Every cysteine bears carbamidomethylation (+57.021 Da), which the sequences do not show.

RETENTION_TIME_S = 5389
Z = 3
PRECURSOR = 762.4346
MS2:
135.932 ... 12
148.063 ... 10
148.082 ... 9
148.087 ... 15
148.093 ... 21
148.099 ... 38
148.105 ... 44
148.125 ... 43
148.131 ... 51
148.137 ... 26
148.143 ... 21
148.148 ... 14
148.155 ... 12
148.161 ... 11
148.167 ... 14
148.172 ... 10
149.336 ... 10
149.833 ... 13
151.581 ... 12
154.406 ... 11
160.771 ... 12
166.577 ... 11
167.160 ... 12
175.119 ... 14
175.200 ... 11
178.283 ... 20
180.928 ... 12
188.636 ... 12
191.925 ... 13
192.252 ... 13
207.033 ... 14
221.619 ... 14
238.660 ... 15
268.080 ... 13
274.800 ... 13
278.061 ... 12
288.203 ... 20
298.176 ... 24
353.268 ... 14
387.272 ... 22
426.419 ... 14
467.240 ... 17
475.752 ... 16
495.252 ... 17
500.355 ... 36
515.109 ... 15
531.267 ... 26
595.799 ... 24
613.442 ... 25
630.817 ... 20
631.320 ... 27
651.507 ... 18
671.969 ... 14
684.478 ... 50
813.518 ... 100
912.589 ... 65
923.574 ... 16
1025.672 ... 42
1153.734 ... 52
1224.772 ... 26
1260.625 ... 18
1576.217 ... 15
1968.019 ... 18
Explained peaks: [(175.119, "y1 +R"), (288.203, "y2 +L"), (387.272, "y3 +V"), (500.355, "y4 +L"), (613.442, "y5 +L"), (684.478, "y6 +A"), (813.518, "y7 +E"), (912.589, "y8 +V"), (1025.672, "y9 +L"), (1153.734, "y11 +GA"), (1224.772, "y12 +A"), (1260.625, "b13"), (298.176, "b3-H2O")]
Putative IDs:
1. TTLLM[Oxidation]ATGQQAGALVEALLVLR (very high, 99%)
PTMs: oxidation on M5
Formula: C100H177N27O31S
Share of listed intensity explained: 36%
Bond coverage: 11 of 21
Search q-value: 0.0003
Source protein: Bifunctional chorismate mutase/prephenate dehydratase (pheA, P0A9J9)
Precursor neutral mass: 2284.282 Da
Residues the ladder does not order: T1-Q10, G12-A13

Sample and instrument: Biological source: Escherichia coli. Recorded for this sample: material: Fanconi anaemia monoubiquitin ligase complex; extract: SCX fractionation; fraction: SCX 25 to 28. Enzyme: trypsin. Acquisition was done on Q Exactive.